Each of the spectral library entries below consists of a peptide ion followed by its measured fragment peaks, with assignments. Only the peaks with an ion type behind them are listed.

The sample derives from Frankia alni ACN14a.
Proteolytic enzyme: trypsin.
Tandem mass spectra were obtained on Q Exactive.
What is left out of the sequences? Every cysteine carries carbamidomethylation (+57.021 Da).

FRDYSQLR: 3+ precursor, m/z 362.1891
84.05 28 Imm-Q-NH3
86.10 34 Imm-L/I
88.04 9 Imm-D
101.07 16 Imm-Q
120.08 62 Imm-F
136.08 100 Imm-Y
158.09 20 y1-NH3
175.12 67 y1
210.11 12 b3++
251.10 9 internal YS
271.18 10 y2-NH3
287.15 19 b2-NH3
288.20 70 y2
304.18 11 b2
399.24 60 y3-NH3
416.26 49 y3
419.20 71 b3
460.74 10 y7-NH3++
485.29 9 y4-H2O
486.27 20 y4-NH3
503.30 23 y4
554.27 18 a4
582.27 29 b4
651.29 12 b5-H2O
Estimated confidence: very high